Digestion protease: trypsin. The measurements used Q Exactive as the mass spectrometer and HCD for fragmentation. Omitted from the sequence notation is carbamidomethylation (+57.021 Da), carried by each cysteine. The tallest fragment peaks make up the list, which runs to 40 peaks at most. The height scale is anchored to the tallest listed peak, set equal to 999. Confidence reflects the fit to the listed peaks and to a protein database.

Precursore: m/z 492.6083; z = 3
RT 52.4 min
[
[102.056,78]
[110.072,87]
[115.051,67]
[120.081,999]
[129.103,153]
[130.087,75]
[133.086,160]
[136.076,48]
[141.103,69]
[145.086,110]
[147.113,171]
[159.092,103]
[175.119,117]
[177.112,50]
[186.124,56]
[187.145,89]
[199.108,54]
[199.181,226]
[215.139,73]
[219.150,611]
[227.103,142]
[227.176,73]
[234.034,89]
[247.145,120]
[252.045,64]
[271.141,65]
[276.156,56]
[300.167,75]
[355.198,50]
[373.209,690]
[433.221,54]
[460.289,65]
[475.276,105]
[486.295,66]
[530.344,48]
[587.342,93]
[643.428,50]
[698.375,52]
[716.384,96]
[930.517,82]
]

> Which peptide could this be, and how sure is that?
FVGK(gg)TLETLPEK (very high, 99%)

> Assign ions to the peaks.
120.08 (F immonium) | 373.21 (y3) | 219.15 (a2) | 147.11 (y1) | 129.10 (y1-H2O) | 227.10 (internal PE) | 247.15 (b2) | 716.38 (y6) | 587.34 (y5) | 187.15 (internal TL-CO) | 930.52 (y8) | 102.06 (E immonium) | 300.17 (internal GK(gg)) | 130.09 (y1-NH3) | 215.14 (internal TL) | 486.30 (y4) | 276.16 (y2) | 199.11 (internal PE-CO) | 698.38 (y6-H2O) | 355.20 (y3-H2O)

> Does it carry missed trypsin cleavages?
Count: 0.

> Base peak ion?
Ion: F immonium. m/z: 120.081. Corresponds to the immonium ion of phenylalanine.

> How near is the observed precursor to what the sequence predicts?
Since the calculated m/z is 492.6083, the error works out to 0.0 ppm.